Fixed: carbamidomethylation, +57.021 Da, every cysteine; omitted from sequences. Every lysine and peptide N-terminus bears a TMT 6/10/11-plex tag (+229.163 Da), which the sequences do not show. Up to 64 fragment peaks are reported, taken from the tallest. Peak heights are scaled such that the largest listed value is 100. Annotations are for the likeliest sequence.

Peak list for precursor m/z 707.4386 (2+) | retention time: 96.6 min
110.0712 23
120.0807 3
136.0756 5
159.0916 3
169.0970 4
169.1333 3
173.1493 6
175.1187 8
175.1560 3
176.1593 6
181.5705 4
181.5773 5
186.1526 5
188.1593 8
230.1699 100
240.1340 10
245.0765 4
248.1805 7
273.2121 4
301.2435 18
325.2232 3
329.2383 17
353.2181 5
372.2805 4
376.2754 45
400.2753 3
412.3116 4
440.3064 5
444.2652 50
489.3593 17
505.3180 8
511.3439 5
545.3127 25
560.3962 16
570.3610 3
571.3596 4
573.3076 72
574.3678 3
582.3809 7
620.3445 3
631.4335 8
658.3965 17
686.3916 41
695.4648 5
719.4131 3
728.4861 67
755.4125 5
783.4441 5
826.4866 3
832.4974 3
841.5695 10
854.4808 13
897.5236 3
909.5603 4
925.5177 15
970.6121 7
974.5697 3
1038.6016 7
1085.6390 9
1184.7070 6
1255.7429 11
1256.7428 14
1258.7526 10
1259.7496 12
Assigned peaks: 376.2754 -> y1; 489.3593 -> y2; 560.3962 -> y3; 631.4335 -> y4; 728.4861 -> y5; 841.5695 -> y6; 970.6121 -> y7; 1085.6390 -> y8; 329.2383 -> b1; 444.2652 -> b2; 573.3076 -> b3; 686.3916 -> b4; 783.4441 -> b5; 854.4808 -> b6; 925.5177 -> b7; 1038.6016 -> b8; 301.2435 -> a1; 545.3127 -> a3; 658.3965 -> a4; 826.4866 -> a6; 897.5236 -> a7; 169.0970 -> int(PA); 240.1340 -> int(PAA); 245.0765 -> int(DE); 353.2181 -> int(LPAA); 230.1699 -> cleaved tag
Candidates:
  VDELPAALK, probability 99%
Mods: only the fixed ones
Chemical formula: C59[13C]8H114N12[15N]2O18
Theoretical neutral mass: 1412.8645 Da
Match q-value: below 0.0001
Protein: Protein GOLM2 (Golm2, Q6P2L7)
Order not shown by the fragments: none

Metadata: The origin of the sample is Mus musculus. Hippocampus lysis, trypsin digestion, TMT 10-plex labelling, pooling, C18 cleanup, sequential TiO2/Fe-NTA phosphoenrichment (flow-through for total proteome), high-pH reversed-phase fractionation; DDA on Orbitrap Eclipse with HCD MS2 or SPS MS3. Conditions of this sample: strain: C57BL/6J background; material: hippocampus; time: postnatal day 20; extract: total proteome (phospho-enrichment flow-through), high-pH reversed-phase fraction; tmt mix: 5 control and 5 Ndr1/2 double knockout hippocampi; fraction: high-pH fraction 4. Protein cleavage by trypsin. Mass spectrometer: Orbitrap Eclipse. Fragmentation method: HCD.